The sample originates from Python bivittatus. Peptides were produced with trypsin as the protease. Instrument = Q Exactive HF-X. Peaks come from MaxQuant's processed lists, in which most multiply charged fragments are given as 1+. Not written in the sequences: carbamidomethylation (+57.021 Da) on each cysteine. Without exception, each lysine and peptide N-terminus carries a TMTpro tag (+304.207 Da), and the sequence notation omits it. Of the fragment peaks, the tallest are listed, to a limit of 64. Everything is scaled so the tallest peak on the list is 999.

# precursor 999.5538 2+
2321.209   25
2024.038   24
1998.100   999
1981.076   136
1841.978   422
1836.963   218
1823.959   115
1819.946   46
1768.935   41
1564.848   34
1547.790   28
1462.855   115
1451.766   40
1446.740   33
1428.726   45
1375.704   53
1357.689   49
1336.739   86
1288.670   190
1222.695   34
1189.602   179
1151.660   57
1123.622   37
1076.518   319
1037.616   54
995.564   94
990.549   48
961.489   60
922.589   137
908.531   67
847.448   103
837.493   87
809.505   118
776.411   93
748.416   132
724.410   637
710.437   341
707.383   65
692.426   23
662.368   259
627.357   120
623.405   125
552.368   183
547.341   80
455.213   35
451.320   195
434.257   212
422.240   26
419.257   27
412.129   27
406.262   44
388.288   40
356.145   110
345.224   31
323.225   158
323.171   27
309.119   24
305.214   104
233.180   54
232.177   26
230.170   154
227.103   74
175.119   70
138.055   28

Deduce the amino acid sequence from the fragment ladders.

From precursor m/z 999.5538 and charge 2+, the neutral mass comes to 1997.093 Da.

Stepping through the y ions from the C-terminus, beginning from water plus a proton (19.018):
y1 451.320: +432.302 = K(+304.21)
y2 552.368: +101.048 = T
y3 623.405: +71.037 = A
y4 710.437: +87.032 = S
y5 809.505: +99.068 = V
y6 922.589: +113.084 = L/I
y7 1037.616: +115.027 = D
y8 1151.660: +114.044 = N
y9 1222.695: +71.035 = A
y10 1336.739: +114.044 = N
y11 1451.766: +115.027 = D
y12 1564.848: +113.082 = L/I
From: last y ion; to: whole peptide (MH+); difference: 433.25 = E with the terminal +304.21

b series (read from the N-terminus; start 1.007, a proton):
b1 434.257: +433.250 = E with the terminal +304.21
b2 547.341: +113.084 = L/I
b3 662.368: +115.027 = D
b4 776.411: +114.043 = N
b5 847.448: +71.037 = A
b6 961.489: +114.041 = N
b7 1076.518: +115.029 = D
b8 1189.602: +113.084 = L/I
b9 1288.670: +99.068 = V
b10 1375.704: +87.034 = S
b11 1446.740: +71.036 = A
b12 1547.790: +101.050 = T
From the last b ion up to MH+ less water: 432.30 = K(+304.21)

The peptide ELDNANDLVSATK is the match, with a theoretical mass of 1997.093 Da. Note that the steps do not separate L from I.

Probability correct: 0.99
Peaks accounted for: 305.214 cleaved tag | 406.262 a(1) | 434.257 b(1) | 451.320 y(1) | 547.341 b(2) | 552.368 y(2) | 623.405 y(3) | 662.368 b(3) | 692.426 y(4)-H2O | 710.437 y(4) | 748.416 a(4) | 776.411 b(4) | 809.505 y(5) | 847.448 b(5) | 922.589 y(6) | 961.489 b(6) | 990.549 precursor-H2O 2+ | 1037.616 y(7) | 1076.518 b(7) | 1151.660 y(8) | 1189.602 b(8) | 1222.695 y(9) | 1288.670 b(9) | 1336.739 y(10) | 1357.689 b(10)-H2O | 1375.704 b(10) | 1428.726 b(11)-H2O | 1446.740 b(11) | 1451.766 y(11) | 1547.790 b(12) | 1564.848 y(12) | 1998.100 precursor